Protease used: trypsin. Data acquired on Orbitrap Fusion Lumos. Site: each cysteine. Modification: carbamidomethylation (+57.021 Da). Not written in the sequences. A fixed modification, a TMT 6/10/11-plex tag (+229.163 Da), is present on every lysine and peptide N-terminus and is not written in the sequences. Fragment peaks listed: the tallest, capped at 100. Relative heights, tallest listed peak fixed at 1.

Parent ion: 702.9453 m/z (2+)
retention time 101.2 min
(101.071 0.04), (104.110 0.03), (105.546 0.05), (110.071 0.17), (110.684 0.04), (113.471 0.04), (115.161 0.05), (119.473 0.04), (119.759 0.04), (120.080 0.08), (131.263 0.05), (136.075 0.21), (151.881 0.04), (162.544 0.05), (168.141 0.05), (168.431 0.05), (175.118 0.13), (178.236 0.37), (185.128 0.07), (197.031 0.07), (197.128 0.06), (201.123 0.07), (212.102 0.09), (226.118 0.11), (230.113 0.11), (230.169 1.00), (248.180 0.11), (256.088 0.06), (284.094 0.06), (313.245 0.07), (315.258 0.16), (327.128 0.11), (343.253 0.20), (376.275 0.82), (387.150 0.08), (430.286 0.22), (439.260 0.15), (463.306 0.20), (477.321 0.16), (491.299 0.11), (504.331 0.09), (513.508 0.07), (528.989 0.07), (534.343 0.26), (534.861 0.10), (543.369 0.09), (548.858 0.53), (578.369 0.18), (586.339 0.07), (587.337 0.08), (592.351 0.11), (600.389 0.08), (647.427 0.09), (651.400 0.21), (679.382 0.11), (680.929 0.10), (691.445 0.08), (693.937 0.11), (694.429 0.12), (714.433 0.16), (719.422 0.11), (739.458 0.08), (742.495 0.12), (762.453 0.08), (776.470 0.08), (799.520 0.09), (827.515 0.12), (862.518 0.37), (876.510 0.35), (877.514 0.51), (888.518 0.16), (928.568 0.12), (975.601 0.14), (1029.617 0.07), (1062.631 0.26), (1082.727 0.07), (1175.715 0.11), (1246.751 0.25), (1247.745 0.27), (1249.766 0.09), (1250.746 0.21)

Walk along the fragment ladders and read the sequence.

The precursor, m/z 702.9453 with charge state 2+, has neutral mass 1403.876 Da.

y ladder (C-terminus first), start = water + proton (19.018):
y1 376.275: +357.257 = K(+229.16)
y2 477.321: +101.046 = T
y3 578.369: +101.048 = T
y? 862.518: +284.149 = perhaps Q + R (order unknown)
y? 975.601: +113.083 = L/I
y? 1062.631: +87.030 = S
How far from the last y ion to MH+? 342.25 = L/I with the terminal +229.16

b series, read from the N-terminus, starting from a proton (1.007):
b1 343.253: +342.246 = L/I with the terminal +229.16
b2 430.286: +87.033 = S
b3 543.369: +113.083 = L/I
b4 600.389: +57.020 = G
b5 714.433: +114.044 = N
b6 827.515: +113.082 = L/I
b7 928.568: +101.053 = T
b8 1029.617: +101.049 = T
From the final b ion to the whole peptide (MH+ minus water): 357.26 = K(+229.16)

Sequence matched: LSIGNITTK (theoretical mass 1403.875 Da). The masses do not tell L from I, so that choice is not read from the ladders.

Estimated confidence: confident, 99%
Peaks accounted for: 376.28 (y1) | 477.32 (y2) | 578.37 (y3) | 862.52 (y6) | 975.60 (y7) | 1062.63 (y8) | 343.25 (b1) | 430.29 (b2) | 543.37 (b3) | 600.39 (b4) | 714.43 (b5) | 827.52 (b6) | 928.57 (b7) | 1029.62 (b8) | 315.26 (a1) | 799.52 (a6) | 693.94 (precursor-H2O²⁺) | 694.43 (precursor-NH3²⁺) | 230.17 (cleaved tag)